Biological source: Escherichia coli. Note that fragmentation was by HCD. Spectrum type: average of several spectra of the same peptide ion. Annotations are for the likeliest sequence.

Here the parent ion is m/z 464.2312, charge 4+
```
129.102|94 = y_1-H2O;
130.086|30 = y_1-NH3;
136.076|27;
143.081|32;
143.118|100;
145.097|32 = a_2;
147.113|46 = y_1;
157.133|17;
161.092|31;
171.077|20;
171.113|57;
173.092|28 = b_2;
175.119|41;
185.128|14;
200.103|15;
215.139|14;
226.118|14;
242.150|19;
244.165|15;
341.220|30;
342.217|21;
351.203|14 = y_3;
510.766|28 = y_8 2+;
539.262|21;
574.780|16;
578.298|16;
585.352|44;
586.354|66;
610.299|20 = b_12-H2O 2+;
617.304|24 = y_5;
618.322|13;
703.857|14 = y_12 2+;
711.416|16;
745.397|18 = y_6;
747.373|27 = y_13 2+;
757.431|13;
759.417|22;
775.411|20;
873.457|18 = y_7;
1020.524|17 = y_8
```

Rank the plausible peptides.
1. ATSTSGDTLFQKHEGFK (confidence 99%)

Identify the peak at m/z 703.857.
m/z 703.857, ion y_12 2+, the last 12 residues (GDTLFQKHEGFK), charge 2+.